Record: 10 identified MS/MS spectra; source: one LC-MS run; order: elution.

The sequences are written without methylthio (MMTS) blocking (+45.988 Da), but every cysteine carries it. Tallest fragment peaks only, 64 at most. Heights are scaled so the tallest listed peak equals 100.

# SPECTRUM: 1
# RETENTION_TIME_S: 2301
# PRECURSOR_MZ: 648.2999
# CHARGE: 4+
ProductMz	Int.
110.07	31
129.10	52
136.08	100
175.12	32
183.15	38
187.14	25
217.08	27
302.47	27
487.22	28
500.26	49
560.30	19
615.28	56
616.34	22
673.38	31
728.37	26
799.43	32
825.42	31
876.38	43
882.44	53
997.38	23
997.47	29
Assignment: KSSAHSDYPISEQYDGPLDSTHR (confidence 90%)
Theoretical neutral mass: 2589.1732 Da
Cleavages seen: 9 of 22
Peak identities: immonium H 110.07; immonium Y 136.08; y1 175.12; int SE 217.08; b9^2 487.22; y4 500.26; y5 615.28; y6 728.37; y7 825.42; b8 876.38; y8 882.44; y9 997.47

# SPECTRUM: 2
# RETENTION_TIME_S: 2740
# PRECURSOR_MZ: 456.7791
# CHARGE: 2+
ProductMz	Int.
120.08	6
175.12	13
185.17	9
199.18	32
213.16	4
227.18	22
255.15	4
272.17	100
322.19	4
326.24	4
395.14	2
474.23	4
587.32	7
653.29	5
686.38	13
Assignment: LLVISDPR (confidence 99%)
Theoretical neutral mass: 911.5440 Da
Cleavages seen: 5 of 7
Peak identities: y1 175.12; int LV-CO 185.17; a2 199.18; int LV 213.16; b2 227.18; y2-NH3 255.15; y2 272.17; b3 326.24; y4 474.23; y5 587.32; y6 686.38

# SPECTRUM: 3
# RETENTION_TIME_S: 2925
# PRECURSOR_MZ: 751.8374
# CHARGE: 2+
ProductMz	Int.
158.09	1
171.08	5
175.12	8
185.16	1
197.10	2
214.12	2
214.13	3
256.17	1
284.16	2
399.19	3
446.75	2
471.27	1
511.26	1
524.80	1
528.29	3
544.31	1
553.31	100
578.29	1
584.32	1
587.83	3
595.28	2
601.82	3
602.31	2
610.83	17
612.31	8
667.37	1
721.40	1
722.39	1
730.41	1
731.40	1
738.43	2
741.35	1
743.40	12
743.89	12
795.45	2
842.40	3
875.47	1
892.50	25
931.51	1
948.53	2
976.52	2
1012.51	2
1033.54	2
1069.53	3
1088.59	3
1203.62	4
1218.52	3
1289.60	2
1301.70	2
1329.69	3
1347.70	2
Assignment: GGVACGGLTYSSTAGR (confidence 90%)
Theoretical neutral mass: 1501.6653 Da
Cleavages seen: 8 of 15
Peak identities: y1-NH3 158.09; y1 175.12; b3 214.12; y2-H2O 214.13; y6 578.29; y7 741.35; y8 842.40; y10 1012.51; y11 1069.53; y12 1218.52

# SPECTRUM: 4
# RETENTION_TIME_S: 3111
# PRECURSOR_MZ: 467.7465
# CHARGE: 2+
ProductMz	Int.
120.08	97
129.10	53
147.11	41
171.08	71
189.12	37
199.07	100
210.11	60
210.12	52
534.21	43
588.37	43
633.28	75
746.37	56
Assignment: KAGGACVLVA (confidence 90%)
Theoretical neutral mass: 933.4776 Da
Cleavages seen: 3 of 9
Peak identities: y2 189.12; b6 534.21; b7 633.28; b8 746.37

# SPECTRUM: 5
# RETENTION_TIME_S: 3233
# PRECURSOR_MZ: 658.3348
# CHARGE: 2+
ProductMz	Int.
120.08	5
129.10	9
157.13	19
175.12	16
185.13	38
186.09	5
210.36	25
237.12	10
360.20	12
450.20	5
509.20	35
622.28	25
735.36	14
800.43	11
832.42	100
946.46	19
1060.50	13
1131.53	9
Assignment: LAANNPLLCGQR (confidence 99%)
Theoretical neutral mass: 1314.6537 Da
Cleavages seen: 9 of 11
Peak identities: a2 157.13; y1 175.12; b2 185.13; int AN 186.09; y3 360.20; y4 509.20; y5 622.28; y6 735.36; y7 832.42; y8 946.46; y9 1060.50; y10 1131.53

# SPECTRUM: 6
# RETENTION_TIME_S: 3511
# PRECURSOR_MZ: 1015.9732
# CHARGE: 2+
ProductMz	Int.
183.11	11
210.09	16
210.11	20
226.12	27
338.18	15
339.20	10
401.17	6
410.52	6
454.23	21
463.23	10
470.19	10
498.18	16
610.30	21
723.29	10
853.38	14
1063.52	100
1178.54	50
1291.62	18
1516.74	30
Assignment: IGDDNPQIDPIQDFSSNR (confidence 90%)
Theoretical neutral mass: 2029.9341 Da
Cleavages seen: 8 of 17
Peak identities: int PQ 226.12; int PQI 339.20; b4 401.17; int PQID 454.23; y4 463.23; b5-NH3 498.18; y5 610.30; b7-NH3 723.29; y7 853.38; y9 1063.52; y10 1178.54; y11 1291.62; y13 1516.74

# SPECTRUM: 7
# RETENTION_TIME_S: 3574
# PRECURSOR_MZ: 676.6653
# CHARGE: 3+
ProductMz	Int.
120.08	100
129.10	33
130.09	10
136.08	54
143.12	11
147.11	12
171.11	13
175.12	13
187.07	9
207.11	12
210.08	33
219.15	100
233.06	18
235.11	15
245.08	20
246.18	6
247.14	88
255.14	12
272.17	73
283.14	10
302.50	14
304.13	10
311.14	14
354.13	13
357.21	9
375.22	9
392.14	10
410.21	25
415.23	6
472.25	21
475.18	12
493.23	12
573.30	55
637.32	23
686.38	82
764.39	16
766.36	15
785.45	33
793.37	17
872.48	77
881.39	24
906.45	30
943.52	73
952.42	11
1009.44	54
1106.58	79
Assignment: TKFETEGLIGADEFDEVK (confidence 99%)
Theoretical neutral mass: 2026.9735 Da
Cleavages seen: 10 of 17
Peak identities: immonium F 120.08; y1-H2O 129.10; y1-NH3 130.09; y1 147.11; y2 246.18; y3-H2O 357.21; y3 375.22; int DEF 392.14; y5 637.32; y6 766.36; b7 793.37; y7 881.39; b8 906.45; y8 952.42; y9 1009.44
Likely interfering peptide: VFYASVLTAEPR (2+, m/z 676.86): y1 175.12; b2 247.14; y2 272.17; b3 410.21; y4 472.25; y5 573.30; y6 686.38; y7 785.45; y8 872.48; y9 943.52; y10 1106.58

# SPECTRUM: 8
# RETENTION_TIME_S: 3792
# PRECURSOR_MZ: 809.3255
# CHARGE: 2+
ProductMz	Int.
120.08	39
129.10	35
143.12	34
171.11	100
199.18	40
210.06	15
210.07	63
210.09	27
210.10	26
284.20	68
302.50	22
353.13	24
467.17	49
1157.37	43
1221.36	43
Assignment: VAIIDDDM(ox)CINCGK (confidence 90%)
Theoretical neutral mass: 1616.6377 Da
Cleavages seen: 5 of 13
Peak identities: y1-H2O 129.10; a2 143.12; b2 171.11; b3 284.20; y3 353.13; y4 467.17; y10-CH4SO 1157.37; y10 1221.36

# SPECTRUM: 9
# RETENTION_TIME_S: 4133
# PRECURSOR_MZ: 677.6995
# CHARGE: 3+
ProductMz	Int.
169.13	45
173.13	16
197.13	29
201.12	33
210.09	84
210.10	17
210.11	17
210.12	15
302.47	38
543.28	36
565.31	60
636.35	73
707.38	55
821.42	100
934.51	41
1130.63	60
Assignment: VTADVGVTSAPVINAAGVFSR (confidence 90%)
Theoretical neutral mass: 2030.0797 Da
Cleavages seen: 8 of 20
Peak identities: int PV-CO 169.13; a2 173.13; int PV 197.13; b2 201.12; b6 543.28; y5 565.31; y6 636.35; y7 707.38; y8 821.42; y9 934.51; y11 1130.63

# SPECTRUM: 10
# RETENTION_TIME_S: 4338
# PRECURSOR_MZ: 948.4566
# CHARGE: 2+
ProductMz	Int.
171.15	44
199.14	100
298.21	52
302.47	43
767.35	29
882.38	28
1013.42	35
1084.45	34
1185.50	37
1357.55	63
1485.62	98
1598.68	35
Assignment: VVVLGAGDTAMDCATSALR (confidence 99%)
Theoretical neutral mass: 1894.8951 Da
Cleavages seen: 9 of 18
Peak identities: a2 171.15; b2 199.14; b3 298.21; y7 767.35; y8 882.38; y9 1013.42; y10 1084.45; y11 1185.50; y13 1357.55; y15 1485.62; y16 1598.68

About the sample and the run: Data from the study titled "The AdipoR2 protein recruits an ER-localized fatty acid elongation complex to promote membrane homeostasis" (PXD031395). The study's record names Caenorhabditis elegans and Homo sapiens. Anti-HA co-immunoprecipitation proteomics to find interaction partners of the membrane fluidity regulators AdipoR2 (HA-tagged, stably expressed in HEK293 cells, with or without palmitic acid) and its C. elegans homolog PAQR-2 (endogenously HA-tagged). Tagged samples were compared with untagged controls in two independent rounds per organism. The sample: material: whole worms; extract: anti-HA immunoprecipitate; method: Q Exactive HF, HCD. The proteins were cleaved with trypsin. The experiment used HCD for fragmentation.